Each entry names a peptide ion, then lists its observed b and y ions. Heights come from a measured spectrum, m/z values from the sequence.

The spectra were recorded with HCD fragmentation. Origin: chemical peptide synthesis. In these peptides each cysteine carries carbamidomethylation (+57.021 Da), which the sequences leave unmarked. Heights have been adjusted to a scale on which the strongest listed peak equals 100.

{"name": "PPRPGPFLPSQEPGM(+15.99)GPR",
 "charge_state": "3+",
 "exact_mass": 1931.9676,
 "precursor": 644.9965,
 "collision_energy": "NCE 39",
 "productMz": [175.119, 195.113, 253.148, 272.172, 301.674, 315.655, 329.193, 351.214, 375.208, 431.750, 448.267, 476.229, 480.277, 505.288, 523.793, 533.250, 536.248, 587.822, 602.341, 630.303, 652.343, 749.409, 759.345, 862.493, 887.404, 918.465, 974.436, 1046.578, 1071.489, 1174.637, 1303.679],
 "intensity": [7, 2, 10, 6, 21, 21, 20, 29, 35, 14, 2, 3, 5, 32, 3, 16, 7, 2, 4, 94, 18, 100, 18, 69, 10, 3, 20, 2, 22, 2, 4],
 "ion": ["y1", "b2", "b5^2+", "y2", "b6^2+", "y6^2+", "y3", "b3", "b7^2+", "b8^2+", "b4", "y4", "b9^2+", "b5", "b10^2+", "y5", "y10^2+", "b11^2+", "b6", "y6", "b12^2+", "b7", "y7", "b8", "y8", "y17^2+", "y9", "b10", "y10", "b11", "b12"]}

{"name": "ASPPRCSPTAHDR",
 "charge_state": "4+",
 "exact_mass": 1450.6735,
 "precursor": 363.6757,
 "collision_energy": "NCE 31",
 "productMz": [159.076, 175.119, 214.106, 249.625, 256.129, 290.146, 300.148, 348.675, 367.174, 399.524, 427.203, 427.205, 431.875, 460.886, 472.206, 498.242, 550.257, 581.775, 598.783, 599.290, 647.309, 696.342, 783.374, 943.405],
 "intensity": [20, 31, 17, 5, 2, 13, 3, 6, 2, 22, 27, 27, 19, 1, 1, 30, 4, 2, 100, 86, 1, 11, 2, 4],
 "ion": ["b2", "y1", "y3^2+", "y4^2+", "b3", "y2", "y5^2+", "y6^2+", "y9^3+", "y10^3+", "b8^2+", "y3", "y11^3+", "y12^3+", "y8^2+", "y4", "y9^2+", "b11^2+", "y10^2+", "y5", "y11^2+", "y6", "y7", "y8"]}

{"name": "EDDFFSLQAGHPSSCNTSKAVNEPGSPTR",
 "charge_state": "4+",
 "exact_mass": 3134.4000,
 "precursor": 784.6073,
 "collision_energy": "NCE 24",
 "productMz": [175.119, 245.077, 307.666, 360.104, 373.219, 460.251, 507.172, 517.273, 578.309, 614.326, 621.826, 630.299, 654.241, 675.985, 694.992, 718.671, 727.316, 729.371, 741.273, 743.368, 761.357, 799.052, 809.386, 828.063, 852.902, 857.411, 877.086, 896.418, 921.737, 926.108, 944.945, 956.480, 964.451, 982.415, 1002.793, 1013.474, 1027.517, 1041.985, 1077.503, 1110.474, 1141.533, 1155.612, 1261.548],
 "intensity": [1, 6, 3, 12, 1, 1, 7, 1, 1, 14, 1, 3, 4, 3, 9, 20, 1, 1, 1, 2, 24, 30, 2, 100, 1, 6, 77, 1, 1, 12, 24, 2, 16, 1, 3, 2, 4, 4, 3, 1, 1, 1, 1],
 "ion": ["y1", "b2", "y6^2+", "b3", "y3", "y4", "b4", "y5", "y11^2+", "y6", "y12^2+", "y18^3+", "b5", "y19^3+", "y20^3+", "y21^3+", "b20^3+", "y14^2+", "b6", "y7", "y22^3+", "y23^3+", "y15^2+", "y24^3+", "y16^2+", "y8", "y25^3+", "y17^2+", "b26^3+", "y26^3+", "y18^2+", "y9", "y27^3+", "b8", "y28^3+", "y19^2+", "y10", "y20^2+", "y21^2+", "b10", "y22^2+", "y11", "b23^2+"]}

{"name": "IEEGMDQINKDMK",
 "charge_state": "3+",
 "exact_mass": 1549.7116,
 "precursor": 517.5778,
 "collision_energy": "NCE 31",
 "productMz": [147.113, 243.134, 278.153, 372.177, 393.180, 438.734, 496.247, 521.275, 561.768, 590.278, 635.318, 637.290, 654.800, 719.321, 748.402, 803.324, 876.461, 991.488, 1122.528, 1179.550],
 "intensity": [37, 54, 100, 2, 18, 6, 14, 11, 10, 48, 37, 7, 80, 69, 21, 4, 14, 24, 4, 10],
 "ion": ["y1", "b2", "y2", "b3", "y3", "y7^2+", "y8^2+", "y4", "y9^2+", "y10^2+", "y5", "b11^2+", "y11^2+", "y12^2+", "y6", "b7", "y7", "y8", "y9", "y10"]}

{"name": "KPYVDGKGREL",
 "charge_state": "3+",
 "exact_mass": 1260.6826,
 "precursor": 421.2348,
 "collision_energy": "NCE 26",
 "productMz": [132.102, 195.113, 209.126, 226.155, 301.685, 330.195, 387.709, 389.218, 417.246, 437.243, 474.267, 488.287, 518.775, 565.801, 567.301, 602.362, 603.314, 659.383, 774.410, 873.479, 1036.542],
 "intensity": [1, 2, 1, 2, 2, 55, 2, 2, 6, 5, 25, 2, 14, 1, 100, 1, 17, 8, 10, 9, 3],
 "ion": ["y1", "b3^2+", "y3^2+", "b2", "y5^2+", "y6^2+", "y7^2+", "b3", "y3", "y8^2+", "y4", "b4", "y9^2+", "b10^2+", "y10^2+", "y5", "b5", "y6", "y7", "y8", "y9"]}

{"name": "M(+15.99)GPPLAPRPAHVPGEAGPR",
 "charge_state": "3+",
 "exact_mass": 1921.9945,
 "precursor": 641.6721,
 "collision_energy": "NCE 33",
 "productMz": [175.119, 205.064, 302.117, 342.177, 400.230, 571.300, 670.863, 683.347, 706.381, 762.923, 811.450, 859.976, 888.487, 1240.662],
 "intensity": [20, 15, 14, 10, 11, 21, 16, 78, 9, 23, 100, 32, 34, 10],
 "ion": ["y1", "b2", "b3", "y7^2+", "y4", "b11^2+", "y13^2+", "y7", "y14^2+", "y15^2+", "y16^2+", "y17^2+", "y18^2+", "b12"]}

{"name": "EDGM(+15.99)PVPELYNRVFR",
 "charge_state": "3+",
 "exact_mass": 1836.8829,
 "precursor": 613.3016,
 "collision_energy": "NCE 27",
 "productMz": [175.119, 245.077, 302.098, 427.735, 449.134, 484.277, 548.799, 597.325, 646.859, 695.385, 768.903, 797.414, 854.927, 1096.590, 1193.643],
 "intensity": [1, 1, 3, 1, 3, 2, 1, 37, 3, 100, 1, 5, 1, 1, 1],
 "ion": ["y1", "b2", "b3", "y6^2+", "b4", "y7^2+", "y8^2+", "y9^2+", "y10^2+", "y11^2+", "y12^2+", "y13^2+", "y14^2+", "y8", "y9"]}

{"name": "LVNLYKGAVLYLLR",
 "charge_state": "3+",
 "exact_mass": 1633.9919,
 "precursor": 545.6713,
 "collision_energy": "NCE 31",
 "productMz": [175.119, 201.147, 213.160, 282.679, 288.203, 327.203, 339.221, 401.287, 440.287, 516.832, 564.350, 598.364, 603.350, 654.906, 677.434, 711.927, 761.461, 776.503, 788.466, 847.540, 859.504, 904.561, 958.572, 1032.656, 1071.656, 1195.720],
 "intensity": [7, 1, 28, 3, 10, 16, 2, 22, 4, 19, 55, 19, 4, 11, 35, 100, 21, 11, 2, 7, 15, 54, 14, 22, 2, 9],
 "ion": ["y1", "y3^2+", "b2", "y4^2+", "y2", "b3", "y5^2+", "y3", "b4", "y9^2+", "y4", "y10^2+", "b5", "y11^2+", "y5", "y12^2+", "y13^2+", "y6", "b7", "y7", "b8", "y8", "b9", "y9", "b10", "y10"]}

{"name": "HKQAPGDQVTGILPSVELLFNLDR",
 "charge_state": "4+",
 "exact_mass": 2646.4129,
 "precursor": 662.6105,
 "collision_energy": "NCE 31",
 "productMz": [175.119, 290.146, 332.674, 367.683, 389.216, 394.220, 403.230, 411.551, 431.712, 445.758, 449.246, 465.257, 481.246, 481.597, 510.607, 517.273, 531.770, 560.281, 603.330, 616.823, 619.331, 624.339, 651.856, 664.341, 673.365, 708.398, 721.891, 734.358, 765.407, 777.425, 814.941, 862.417, 879.463, 890.509, 893.509, 936.005, 961.485, 992.547, 1019.552, 1118.620, 1205.652, 1232.638, 1302.705, 1345.722],
 "intensity": [15, 7, 1, 1, 2, 1, 7, 1, 5, 1, 3, 5, 7, 1, 1, 31, 4, 21, 10, 44, 1, 2, 7, 100, 60, 1, 3, 4, 15, 48, 9, 3, 36, 21, 1, 8, 4, 1, 20, 3, 4, 6, 6, 12],
 "ion": ["y1", "y2", "y5^2+", "b7^2+", "y6^2+", "b3", "y3", "b12^3+", "b8^2+", "y7^2+", "b13^3+", "b4", "b9^2+", "b14^3+", "b15^3+", "y4", "b10^2+", "b11^2+", "y10^2+", "b12^2+", "b6", "b18^3+", "y11^2+", "y5", "b13^2+", "y12^2+", "b14^2+", "b7", "b15^2+", "y6", "b16^2+", "b8", "b17^2+", "y7", "y16^2+", "b18^2+", "b9", "b19^2+", "y8", "y9", "y10", "b12", "y11", "b13"]}

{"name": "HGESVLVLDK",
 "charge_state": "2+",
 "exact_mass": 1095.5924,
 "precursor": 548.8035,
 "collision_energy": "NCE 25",
 "productMz": [147.113, 195.088, 262.140, 312.161, 324.130, 361.695, 375.224, 411.162, 418.237, 474.292, 510.231, 587.376, 623.315, 686.445, 722.383, 773.477, 835.467, 902.519, 950.494, 959.541],
 "intensity": [54, 51, 83, 6, 21, 12, 62, 5, 4, 19, 19, 11, 56, 5, 76, 22, 42, 39, 46, 100],
 "ion": ["y1", "b2", "y2", "b6^2+", "b3", "b7^2+", "y3", "b4", "b8^2+", "y4", "b5", "y5", "b6", "y6", "b7", "y7", "b8", "y8", "b9", "y9"]}